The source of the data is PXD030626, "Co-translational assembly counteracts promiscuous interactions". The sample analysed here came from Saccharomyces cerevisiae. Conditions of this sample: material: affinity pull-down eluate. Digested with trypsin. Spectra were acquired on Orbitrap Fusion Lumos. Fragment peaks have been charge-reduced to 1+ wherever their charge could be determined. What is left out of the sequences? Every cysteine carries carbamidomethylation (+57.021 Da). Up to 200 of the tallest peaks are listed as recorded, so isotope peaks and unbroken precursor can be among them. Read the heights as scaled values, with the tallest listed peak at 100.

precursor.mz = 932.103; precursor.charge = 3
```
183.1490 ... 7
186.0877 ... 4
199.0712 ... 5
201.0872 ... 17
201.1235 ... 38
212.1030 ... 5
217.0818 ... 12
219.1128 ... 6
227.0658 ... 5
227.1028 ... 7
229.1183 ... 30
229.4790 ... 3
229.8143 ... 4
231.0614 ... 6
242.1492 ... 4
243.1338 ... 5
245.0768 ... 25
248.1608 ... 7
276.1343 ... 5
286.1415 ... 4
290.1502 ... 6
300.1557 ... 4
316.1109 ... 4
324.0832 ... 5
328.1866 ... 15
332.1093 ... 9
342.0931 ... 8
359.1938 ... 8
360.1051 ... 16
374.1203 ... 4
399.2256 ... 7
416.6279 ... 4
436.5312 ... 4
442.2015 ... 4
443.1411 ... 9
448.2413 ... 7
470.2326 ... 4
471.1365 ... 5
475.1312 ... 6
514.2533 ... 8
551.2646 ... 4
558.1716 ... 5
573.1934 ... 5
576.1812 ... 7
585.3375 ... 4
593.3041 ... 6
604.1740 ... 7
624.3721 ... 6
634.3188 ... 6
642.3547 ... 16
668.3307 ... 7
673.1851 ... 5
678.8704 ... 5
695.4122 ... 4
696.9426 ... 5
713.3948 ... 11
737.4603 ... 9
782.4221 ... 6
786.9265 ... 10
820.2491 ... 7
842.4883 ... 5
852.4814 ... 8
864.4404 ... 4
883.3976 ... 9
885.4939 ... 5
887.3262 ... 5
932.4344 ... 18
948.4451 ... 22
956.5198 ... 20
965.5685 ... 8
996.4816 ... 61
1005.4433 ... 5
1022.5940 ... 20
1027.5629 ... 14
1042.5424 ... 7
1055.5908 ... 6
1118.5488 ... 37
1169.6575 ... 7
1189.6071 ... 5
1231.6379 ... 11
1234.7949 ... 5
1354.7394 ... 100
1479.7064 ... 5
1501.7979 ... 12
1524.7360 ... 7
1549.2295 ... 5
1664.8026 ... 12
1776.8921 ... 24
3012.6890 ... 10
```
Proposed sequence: DIVADKPILGFNAFAALESEDEDDEA
P(correct): 90%
Not ruled out: -
Theoretical neutral mass: 2793.2869 Da; Matched intensity: 40%; Cleavages seen: 12 of 25; Protein: Cap-associated protein CAF20 (CAF20, P12962); Measured neutral mass: 2793.287 Da; Residues the ladder does not order: D1-I2, P7-I8, N12-A13, A16-A26
Ion assignments: 1354.7394: b13 | 201.1235: a2 | 229.1183: b2 | 1022.5940: b10 | 201.0872: y2-H2O | 360.1051: internal DED | 642.3547: b6 | 328.1866: b3 | 1501.7979: b14 | 786.9265: b15++ | 332.1093: internal SED | 342.0931: internal DED-H2O | 852.4814: b8 | 965.5685: b9 | 514.2533: b5 | 1042.5424: b20-H2O++ | 399.2256: b4 | 1169.6575: b11 | 290.1502: internal AFA | 475.1312: internal DEDD | 374.1203: internal EDE | 585.3375: b11++ | 286.1415: internal VAD | 316.1109: y3-H2O